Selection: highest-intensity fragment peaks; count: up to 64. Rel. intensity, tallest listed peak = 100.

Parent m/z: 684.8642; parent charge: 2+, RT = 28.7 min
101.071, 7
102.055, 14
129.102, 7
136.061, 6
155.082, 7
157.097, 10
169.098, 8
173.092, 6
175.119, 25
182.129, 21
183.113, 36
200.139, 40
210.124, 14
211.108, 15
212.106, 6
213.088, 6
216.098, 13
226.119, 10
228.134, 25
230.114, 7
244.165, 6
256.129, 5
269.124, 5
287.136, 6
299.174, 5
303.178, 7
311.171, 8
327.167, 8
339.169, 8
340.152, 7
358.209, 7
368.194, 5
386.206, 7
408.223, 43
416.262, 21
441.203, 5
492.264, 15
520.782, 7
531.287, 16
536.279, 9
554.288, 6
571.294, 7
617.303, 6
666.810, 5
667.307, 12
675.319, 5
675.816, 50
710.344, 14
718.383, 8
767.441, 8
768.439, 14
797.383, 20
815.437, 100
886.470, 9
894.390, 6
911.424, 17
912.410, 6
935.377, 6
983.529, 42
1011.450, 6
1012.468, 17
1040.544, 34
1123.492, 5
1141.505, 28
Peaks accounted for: 129.102 a2, 155.082 int. GP, 157.097 b2, 169.098 int. PA, 173.092 int. AT, 175.119 y1, 200.139 a3, 210.124 b3-H2O, 216.098 int. GTG, 226.119 int. GPA, 228.134 b3, 230.114 int. GAT, 256.129 int. TGP, 287.136 int. GATG, 311.171 b4-H2O, 327.167 int. ATGP, 358.209 a5, 368.194 b5-H2O, 386.206 b5, 408.223 y9^2, 416.262 y4, 492.264 y11^2, 520.782 y12^2, 536.279 b7-H2O, 554.288 b7, 571.294 y13^2, 718.383 y8, 815.437 y9, 886.470 y10, 983.529 y11, 1040.544 y12
Leading candidate: VGATGPAPGTGSGALR
P(correct): 0.99
Lower-ranked matches: -
Modifications: none
Calculated monoisotopic mass: 1367.7157 Da
Error: -1.4 ppm
Intensity explained: 57%
From protein: E3 ubiquitin-protein ligase HECTD3 (HECTD3, F1MJS5)
Protein's organism: Bos taurus
Precursor neutral mass: 1367.714 Da

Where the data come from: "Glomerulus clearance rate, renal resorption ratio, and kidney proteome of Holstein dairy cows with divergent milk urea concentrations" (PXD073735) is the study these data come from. The sample derives from Bos taurus. Conditions of this sample: strain: German Holstein; material: kidney cortex and medulla; medium: total mixed ration, 15% crude protein. Proteins were subjected to digestion with trypsin. The instrument was Q Exactive HF.